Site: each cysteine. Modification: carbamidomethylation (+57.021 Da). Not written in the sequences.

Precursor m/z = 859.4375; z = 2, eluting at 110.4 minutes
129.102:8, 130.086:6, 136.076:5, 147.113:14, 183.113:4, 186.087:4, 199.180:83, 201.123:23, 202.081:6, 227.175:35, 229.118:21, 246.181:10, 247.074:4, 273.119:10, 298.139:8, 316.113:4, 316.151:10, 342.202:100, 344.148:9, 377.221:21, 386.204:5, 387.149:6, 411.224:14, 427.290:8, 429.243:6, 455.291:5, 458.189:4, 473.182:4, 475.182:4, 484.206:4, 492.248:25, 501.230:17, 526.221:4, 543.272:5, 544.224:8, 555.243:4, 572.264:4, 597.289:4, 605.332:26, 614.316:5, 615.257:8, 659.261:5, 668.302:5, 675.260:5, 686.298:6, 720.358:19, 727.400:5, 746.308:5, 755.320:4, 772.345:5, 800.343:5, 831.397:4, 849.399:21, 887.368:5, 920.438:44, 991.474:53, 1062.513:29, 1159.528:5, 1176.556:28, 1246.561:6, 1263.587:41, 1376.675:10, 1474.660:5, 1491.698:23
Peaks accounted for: 147.113 y1 +K, 246.181 y2 +V, 377.221 y3 +M, 492.248 y4 +D, 605.332 y5 +I, 720.358 y6 +D, 849.399 y7 +E, 920.438 y8 +A, 991.474 y9 +A, 1062.513 y10 +A, 1176.556 y11 +N, 1263.587 y12 +S, 1376.675 y13 +L, 1491.698 y14 +D, 227.175 b2 +II, 342.202 b3 +D, 455.291 b4 +L, 727.400 b7 +SNA, 129.102 y1-H2O, 130.086 y1-NH3, 831.397 y7-H2O, 1159.528 y11-NH3, 1246.561 y12-NH3, 1474.660 y14-NH3, 199.180 a2, 427.290 a4, 183.113 internal-LS-H2O, 186.087 internal-NA, 201.123 internal-LS, 202.081 internal-SN, 229.118 internal-ID, 247.074 internal-DM, 273.119 internal-SNA, 298.139 internal-DLS-H2O, 316.113 internal-AED, 316.151 internal-DLS, 386.204 internal-LSNA, 387.149 internal-AAED, 475.182 internal-DIDM
Interpretation: IIDLSNAAAEDIDMVK (near certain, 99%)
Formula: C73H124N18O27S
Monoisotopic mass: 1716.8604 Da
Protein match: Probable endolytic peptidoglycan transglycosylase RlpA (rlpA, A0ABN0B926)
Position in protein: 165-180

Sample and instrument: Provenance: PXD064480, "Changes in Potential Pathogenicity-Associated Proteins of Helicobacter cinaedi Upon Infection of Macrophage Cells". The sample material stems from Helicobacter cinaedi CCUG 18818 = ATCC BAA-847. The sample: strain: ATCC BAA-847. Proteolytic enzyme: trypsin. Instrument for these spectra: Q Exactive HF.